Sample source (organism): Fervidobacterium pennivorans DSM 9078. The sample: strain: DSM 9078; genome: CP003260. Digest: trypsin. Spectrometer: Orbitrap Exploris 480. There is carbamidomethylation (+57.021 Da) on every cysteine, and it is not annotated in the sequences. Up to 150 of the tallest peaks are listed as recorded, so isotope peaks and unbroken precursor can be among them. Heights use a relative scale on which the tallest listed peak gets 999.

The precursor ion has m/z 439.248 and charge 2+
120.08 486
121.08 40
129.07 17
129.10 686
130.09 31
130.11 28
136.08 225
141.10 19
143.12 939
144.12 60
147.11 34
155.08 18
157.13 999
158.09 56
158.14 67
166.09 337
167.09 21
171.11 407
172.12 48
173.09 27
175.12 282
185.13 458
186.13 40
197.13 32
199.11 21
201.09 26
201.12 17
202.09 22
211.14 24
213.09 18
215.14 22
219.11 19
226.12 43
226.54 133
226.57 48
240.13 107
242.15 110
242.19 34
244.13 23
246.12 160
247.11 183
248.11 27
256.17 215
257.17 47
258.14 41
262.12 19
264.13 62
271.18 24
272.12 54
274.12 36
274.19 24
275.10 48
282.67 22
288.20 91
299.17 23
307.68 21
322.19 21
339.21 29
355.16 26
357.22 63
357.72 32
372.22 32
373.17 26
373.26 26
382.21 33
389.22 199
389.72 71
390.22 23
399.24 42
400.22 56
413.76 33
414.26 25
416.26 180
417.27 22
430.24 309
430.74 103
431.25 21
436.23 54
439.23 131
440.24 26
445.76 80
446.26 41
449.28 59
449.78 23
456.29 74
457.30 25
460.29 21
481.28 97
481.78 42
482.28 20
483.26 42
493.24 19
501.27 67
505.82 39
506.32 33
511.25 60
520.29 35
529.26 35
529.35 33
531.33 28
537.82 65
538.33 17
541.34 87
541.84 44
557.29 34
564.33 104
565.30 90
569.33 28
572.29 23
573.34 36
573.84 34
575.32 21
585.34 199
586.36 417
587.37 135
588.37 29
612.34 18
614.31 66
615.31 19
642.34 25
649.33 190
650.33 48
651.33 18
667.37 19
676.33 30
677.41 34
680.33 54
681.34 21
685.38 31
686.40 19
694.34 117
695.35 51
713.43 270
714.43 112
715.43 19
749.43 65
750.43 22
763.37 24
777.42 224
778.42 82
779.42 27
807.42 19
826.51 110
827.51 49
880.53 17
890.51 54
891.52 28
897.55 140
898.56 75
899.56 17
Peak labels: 175.12 is y1, 288.20 is y2, 416.26 is y3, 529.35 is y4, 586.36 is y5, 749.43 is y6, 158.09 is y1-NH3, 271.18 is y2-NH3, 399.24 is y3-NH3, 274.12 is b2-H2O, 275.10 is b2-NH3, 572.29 is b5-H2O, 264.13 is a2, 430.24 is prec-H2O++, 136.08 is immonium Y, 417.27 is y3 13C, 430.74 is prec-H2O++ 13C, 431.25 is prec-H2O++ 13C2, 587.37 is y5 13C, 588.37 is y5 13C2
Candidate: QYGLQLR
P(correct): 95%
PTMs: none
Chemical formula: C39H64N12O11
Bonds covered: 6 of 6
Species: Fervidobacterium pennivorans
Cleavage: one end was not made by the enzyme